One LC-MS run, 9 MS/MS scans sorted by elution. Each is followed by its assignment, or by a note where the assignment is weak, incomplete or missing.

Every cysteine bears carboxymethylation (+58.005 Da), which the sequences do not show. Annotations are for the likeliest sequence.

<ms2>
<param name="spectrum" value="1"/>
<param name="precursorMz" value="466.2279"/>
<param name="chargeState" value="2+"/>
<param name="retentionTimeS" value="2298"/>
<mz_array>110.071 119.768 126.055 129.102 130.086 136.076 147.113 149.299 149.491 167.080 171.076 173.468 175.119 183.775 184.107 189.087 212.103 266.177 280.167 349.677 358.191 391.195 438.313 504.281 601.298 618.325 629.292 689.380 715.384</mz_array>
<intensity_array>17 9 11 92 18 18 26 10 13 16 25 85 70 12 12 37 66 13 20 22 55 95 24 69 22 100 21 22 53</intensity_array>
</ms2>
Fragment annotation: 618.33: y5, 391.20: y3, 175.12: y1, 504.28: y4, 212.10: internal PN, 358.19: y6 2+, 715.38: y6, 189.09: a2, 349.68: y6-NH3 2+, 601.30: y5-NH3, 184.11: internal PN-CO
Peptide: ESPNITDR, probability 95%

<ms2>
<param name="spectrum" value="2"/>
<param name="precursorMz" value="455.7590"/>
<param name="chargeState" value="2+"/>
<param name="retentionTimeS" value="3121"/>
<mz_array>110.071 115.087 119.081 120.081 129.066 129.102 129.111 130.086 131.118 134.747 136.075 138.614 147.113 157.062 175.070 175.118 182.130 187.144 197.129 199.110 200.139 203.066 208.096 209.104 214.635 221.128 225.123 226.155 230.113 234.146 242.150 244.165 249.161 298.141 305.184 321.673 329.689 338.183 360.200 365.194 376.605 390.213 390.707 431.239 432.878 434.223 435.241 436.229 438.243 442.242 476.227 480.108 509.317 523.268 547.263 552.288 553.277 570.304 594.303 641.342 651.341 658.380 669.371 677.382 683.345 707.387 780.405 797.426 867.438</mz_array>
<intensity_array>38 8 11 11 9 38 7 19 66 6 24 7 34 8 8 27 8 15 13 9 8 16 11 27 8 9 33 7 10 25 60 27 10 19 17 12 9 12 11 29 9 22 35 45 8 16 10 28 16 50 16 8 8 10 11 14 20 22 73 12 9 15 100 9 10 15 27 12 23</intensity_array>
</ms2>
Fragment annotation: no assignments
Peptide: none found

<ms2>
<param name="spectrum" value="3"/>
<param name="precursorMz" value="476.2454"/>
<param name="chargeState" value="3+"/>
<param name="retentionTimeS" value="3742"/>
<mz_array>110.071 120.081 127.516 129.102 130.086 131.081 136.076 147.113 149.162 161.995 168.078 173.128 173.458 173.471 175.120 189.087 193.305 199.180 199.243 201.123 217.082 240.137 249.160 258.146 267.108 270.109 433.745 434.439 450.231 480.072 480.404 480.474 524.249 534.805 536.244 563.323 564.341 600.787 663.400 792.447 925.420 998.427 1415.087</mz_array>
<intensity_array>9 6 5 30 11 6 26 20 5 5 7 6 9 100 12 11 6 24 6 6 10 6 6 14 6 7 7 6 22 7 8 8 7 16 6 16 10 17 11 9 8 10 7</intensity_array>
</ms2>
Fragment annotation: no assignments
Peptide: not identified

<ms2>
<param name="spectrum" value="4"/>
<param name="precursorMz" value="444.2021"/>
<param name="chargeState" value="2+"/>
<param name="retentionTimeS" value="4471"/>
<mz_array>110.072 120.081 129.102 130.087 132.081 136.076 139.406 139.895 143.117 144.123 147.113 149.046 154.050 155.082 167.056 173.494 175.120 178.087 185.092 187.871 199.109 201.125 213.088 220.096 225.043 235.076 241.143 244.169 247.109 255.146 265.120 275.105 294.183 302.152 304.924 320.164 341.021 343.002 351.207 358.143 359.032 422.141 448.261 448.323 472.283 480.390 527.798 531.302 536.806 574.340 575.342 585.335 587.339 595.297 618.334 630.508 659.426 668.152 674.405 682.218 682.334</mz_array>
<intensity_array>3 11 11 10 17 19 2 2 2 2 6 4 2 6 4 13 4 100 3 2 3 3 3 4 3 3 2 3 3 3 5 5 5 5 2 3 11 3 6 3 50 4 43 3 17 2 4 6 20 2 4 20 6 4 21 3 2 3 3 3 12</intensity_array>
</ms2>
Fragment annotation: no assignments
Peptide: none found

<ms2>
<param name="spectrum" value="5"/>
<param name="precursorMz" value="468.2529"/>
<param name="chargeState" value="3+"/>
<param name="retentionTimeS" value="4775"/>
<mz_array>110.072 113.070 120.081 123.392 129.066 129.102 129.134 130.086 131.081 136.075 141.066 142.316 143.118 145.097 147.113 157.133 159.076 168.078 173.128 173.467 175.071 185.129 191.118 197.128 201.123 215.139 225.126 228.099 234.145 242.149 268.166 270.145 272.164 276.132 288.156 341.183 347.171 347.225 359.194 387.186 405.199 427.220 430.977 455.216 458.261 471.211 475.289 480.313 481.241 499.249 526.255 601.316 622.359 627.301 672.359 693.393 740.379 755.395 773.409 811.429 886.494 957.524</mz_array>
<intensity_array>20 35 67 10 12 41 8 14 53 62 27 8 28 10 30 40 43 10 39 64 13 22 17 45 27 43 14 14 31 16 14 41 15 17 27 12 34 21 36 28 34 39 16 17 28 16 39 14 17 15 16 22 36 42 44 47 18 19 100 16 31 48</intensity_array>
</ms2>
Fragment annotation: no assignments
Peptide: unidentified

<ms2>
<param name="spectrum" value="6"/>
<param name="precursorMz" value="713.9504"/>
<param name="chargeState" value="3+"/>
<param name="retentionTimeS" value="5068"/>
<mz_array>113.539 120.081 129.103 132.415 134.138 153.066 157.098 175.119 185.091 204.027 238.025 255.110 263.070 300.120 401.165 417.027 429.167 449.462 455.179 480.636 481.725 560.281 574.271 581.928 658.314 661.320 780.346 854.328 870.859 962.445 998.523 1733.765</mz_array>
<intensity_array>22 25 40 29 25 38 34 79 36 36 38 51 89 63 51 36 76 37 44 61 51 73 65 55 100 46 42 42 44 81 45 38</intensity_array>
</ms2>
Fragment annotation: no assignments
Peptide: none found

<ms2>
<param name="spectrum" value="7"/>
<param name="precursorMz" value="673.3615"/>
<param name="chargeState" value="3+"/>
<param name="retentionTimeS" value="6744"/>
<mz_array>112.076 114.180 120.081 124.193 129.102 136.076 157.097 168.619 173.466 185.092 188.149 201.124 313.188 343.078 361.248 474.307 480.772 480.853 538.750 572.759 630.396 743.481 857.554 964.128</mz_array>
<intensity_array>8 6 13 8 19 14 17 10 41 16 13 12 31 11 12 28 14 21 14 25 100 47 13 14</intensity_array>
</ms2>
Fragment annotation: 630.40: y6, 743.48: y7, 474.31: y4, 572.76: b10-H2O 2+, 157.10: a2, 185.09: b2, 136.08: imm. Y, 120.08: imm. F
Peptide: SPVYSHFNETLLGVSVIR, probability 60%

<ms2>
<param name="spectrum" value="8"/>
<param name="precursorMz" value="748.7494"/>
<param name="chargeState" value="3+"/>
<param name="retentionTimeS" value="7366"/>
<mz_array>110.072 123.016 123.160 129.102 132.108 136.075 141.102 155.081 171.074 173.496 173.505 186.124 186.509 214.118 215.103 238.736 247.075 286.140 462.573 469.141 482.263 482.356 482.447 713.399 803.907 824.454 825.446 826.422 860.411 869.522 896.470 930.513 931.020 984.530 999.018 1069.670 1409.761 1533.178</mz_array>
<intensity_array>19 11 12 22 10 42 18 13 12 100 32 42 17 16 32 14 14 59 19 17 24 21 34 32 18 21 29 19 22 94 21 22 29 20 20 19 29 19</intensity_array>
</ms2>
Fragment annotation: 869.52: y8, 286.14: b3, 215.10: b2, 931.02: y18 2+ iso1, 1409.76: y14, 930.51: y18 2+, 824.45: y16 2+, 110.07: imm. H
Peptide: VDAVLVTHPGADSLPGLNSLLR, probability 90%

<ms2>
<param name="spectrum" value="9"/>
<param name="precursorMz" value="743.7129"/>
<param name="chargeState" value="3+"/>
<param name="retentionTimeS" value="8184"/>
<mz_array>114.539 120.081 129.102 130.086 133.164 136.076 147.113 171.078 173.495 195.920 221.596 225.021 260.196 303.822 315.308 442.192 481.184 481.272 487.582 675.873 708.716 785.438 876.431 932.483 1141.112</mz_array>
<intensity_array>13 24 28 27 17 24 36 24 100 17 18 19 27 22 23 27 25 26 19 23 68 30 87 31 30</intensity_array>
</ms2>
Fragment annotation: no assignments
Peptide: unidentified

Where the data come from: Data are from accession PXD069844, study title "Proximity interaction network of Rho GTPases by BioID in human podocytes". The sample comes from Homo sapiens. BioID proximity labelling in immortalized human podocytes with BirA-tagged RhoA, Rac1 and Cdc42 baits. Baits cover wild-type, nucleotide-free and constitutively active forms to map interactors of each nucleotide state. Doxycycline-induced BirA-Rho GTPase, 50 uM biotin 16 h, RIPA lysis, streptavidin pulldown, gel stacking band, trypsin digestion, nanoLC 3 h gradient, Orbitrap Fusion HCD, Mascot search. Experimental condition: material: immortalized podocytes, streptavidin pulldown. enzyme=trypsin. Data were collected on Orbitrap Fusion.